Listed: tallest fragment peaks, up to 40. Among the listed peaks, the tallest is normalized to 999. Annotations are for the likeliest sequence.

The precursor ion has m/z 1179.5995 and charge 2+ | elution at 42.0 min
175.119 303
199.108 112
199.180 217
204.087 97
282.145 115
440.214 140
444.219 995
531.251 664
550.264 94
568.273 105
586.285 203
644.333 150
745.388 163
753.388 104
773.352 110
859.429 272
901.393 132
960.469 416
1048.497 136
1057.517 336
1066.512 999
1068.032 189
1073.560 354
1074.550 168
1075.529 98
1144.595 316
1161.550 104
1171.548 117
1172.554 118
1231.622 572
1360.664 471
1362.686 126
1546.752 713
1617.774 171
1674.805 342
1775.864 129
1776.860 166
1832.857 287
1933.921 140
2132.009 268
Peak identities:
- y21++, 1066.512
- y4, 444.219
- y14, 1546.752
- y5, 531.251
- y12, 1231.622
- y13, 1360.664
- y9, 960.469
- y10, 1073.560
- y16, 1674.805
- y21-H2O++, 1057.517
- y11, 1144.595
- y1, 175.119
- y18, 1832.857
- y8, 859.429
- y21, 2132.009
- a2, 199.180
- y15, 1617.774
- y17 M+1, 1776.860
- y7, 745.388
- y6, 644.333
- y19, 1933.921
- y17, 1775.864
- internal PT, 199.108
First choice: LIPTTGTGAWESALTNTLSPGDR
Reliability: very high, 99%
PTMs: none
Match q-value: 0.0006
Precursor neutral mass: 2357.184 Da
Residues the ladder does not order: P3-T4, P20-D22

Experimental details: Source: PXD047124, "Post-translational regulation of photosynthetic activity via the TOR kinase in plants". The sample derives from Nicotiana benthamiana. Agroinfiltrated leaves; biotin-labelled proteins enriched on streptavidin beads, or GFP-fusions immunoprecipitated with anti-GFP nanobody beads; on-bead or S-trap trypsin digestion; C18 nanoLC, Q Exactive Plus positive mode, top-10 DDA. Sample details: material: leaf; treatment: biotin labelling; time: 30 min; extract: streptavidin enrichment of biotinylated proteins. The digest was prepared with trypsin. Fragmentation technique: HCD.